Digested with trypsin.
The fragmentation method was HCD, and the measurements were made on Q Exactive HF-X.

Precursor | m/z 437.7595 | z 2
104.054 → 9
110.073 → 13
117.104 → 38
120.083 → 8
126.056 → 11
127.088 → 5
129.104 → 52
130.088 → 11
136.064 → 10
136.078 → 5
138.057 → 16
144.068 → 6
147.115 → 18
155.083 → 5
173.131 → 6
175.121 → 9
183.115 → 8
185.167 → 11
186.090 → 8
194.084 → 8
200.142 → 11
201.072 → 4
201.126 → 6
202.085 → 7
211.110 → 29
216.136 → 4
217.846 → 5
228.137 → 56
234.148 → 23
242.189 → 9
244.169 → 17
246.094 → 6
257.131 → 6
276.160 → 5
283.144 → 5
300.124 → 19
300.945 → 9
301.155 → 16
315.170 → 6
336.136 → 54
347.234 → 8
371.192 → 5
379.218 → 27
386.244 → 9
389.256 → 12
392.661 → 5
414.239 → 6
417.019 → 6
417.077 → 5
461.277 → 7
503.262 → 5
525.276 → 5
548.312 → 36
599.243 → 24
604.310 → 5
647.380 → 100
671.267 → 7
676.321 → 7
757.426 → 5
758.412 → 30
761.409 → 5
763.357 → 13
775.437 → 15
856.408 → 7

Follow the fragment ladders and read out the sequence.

Precursor neutral mass is 873.504 Da (m/z 437.7595, charge state 2+).

y series | from C-terminus | start H2O + H+ (19.018):
y1 147.115: +128.097 = K
y2 234.148: +87.033 = S
y3 347.234: +113.086 = L/I
y4 461.277: +114.043 = N
y5 548.312: +87.035 = S
y6 647.380: +99.068 = V
y7 775.437: +128.057 = Q
Last y ion to whole peptide (MH+): 99.07 = V

Reading from the N-terminal end, the b series starts at a proton (1.007):
b2 228.137: +227.130 = possibly A + R, or L/I + N, or Q + V
b4 414.239: +186.102 = possibly S + V

Calculated mass 873.492 Da; matched peptide VQVSNISK. The mass differences alone cannot distinguish L from I.

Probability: 99%
Ions assigned: 147.115 (y(1) +K); 234.148 (y(2) +S); 347.234 (y(3) +I); 461.277 (y(4) +N); 548.312 (y(5) +S); 647.380 (y(6) +V); 775.437 (y(7) +Q); 228.137 (b(2) +VQ); 414.239 (b(4) +VS); 129.104 (y(1)-H2O); 130.088 (y(1)-NH3); 216.136 (y(2)-H2O); 757.426 (y(7)-H2O); 758.412 (y(7)-NH3); 379.218 (y(7)-H2O 2+); 211.110 (b(2)-NH3); 200.142 (a(2)); 386.244 (a(4)); 173.131 (int(IS-CO)); 183.115 (int(IS-H2O)); 201.126 (int(IS)); 202.085 (int(SN)); 283.144 (int(VSN-H2O)); 301.155 (int(VSN)); 315.170 (int(QVS))